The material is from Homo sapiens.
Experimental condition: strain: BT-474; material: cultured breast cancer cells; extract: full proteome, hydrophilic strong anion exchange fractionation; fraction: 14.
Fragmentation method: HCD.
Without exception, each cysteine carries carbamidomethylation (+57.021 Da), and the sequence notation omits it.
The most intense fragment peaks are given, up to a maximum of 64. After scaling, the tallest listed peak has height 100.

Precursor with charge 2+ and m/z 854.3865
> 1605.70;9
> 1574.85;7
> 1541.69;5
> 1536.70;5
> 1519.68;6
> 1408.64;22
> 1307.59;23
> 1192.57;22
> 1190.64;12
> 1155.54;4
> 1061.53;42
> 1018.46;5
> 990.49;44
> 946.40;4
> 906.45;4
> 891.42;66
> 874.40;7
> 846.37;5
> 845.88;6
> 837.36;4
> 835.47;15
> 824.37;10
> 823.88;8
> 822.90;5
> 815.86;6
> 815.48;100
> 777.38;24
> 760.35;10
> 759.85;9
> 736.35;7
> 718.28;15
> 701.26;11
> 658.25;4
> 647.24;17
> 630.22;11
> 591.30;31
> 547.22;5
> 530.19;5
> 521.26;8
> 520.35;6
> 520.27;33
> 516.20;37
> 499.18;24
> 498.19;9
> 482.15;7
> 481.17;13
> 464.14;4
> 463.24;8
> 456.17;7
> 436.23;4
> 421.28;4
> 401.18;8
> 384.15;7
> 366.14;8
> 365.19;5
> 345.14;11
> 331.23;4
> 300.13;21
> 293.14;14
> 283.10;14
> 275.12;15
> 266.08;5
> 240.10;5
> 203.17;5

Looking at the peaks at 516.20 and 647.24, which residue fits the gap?
The match is methionine (M): gap 131.04, residue mass 131.04.

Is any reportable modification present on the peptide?
Yes (carbamylation on the N-terminus).

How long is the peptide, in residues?
A total of 15 residues.

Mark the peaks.
y2 = 293.14, y4 = 463.24, y5 = 520.27, y6 = 591.30, y7 = 777.38, y8 = 891.42, y9 = 990.49, y10 = 1061.53, y11 = 1192.57, y12 = 1307.59, y13 = 1408.64, y14 = 1536.70, b2 = 300.13, b3 = 401.18, b4 = 516.20, b5 = 647.24, b6 = 718.28, y2-H2O = 275.12, y8-NH3 = 874.40, y14-NH3 = 1519.68, y14-H2O(2+) = 759.85, y14-NH3(2+) = 760.35, b2-NH3 = 283.10, b3-NH3 = 384.15, b4-H2O = 498.19, b4-NH3 = 499.18, b5-NH3 = 630.22, b6-NH3 = 701.26, int QTD = 345.14, int GGLH = 365.19

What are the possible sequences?
[Carbamyl]-QQTDMAVNWAGGLHH
How sure: firm, 99%

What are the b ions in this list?
b2, b3, b4, b5 and b6.

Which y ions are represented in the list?
y2, y4, y5, y6, y7, y8, y9, y10, y11, y12, y13 and y14.

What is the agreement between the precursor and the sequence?
The calculated m/z comes out at 854.3864, for an error of +0.1 ppm.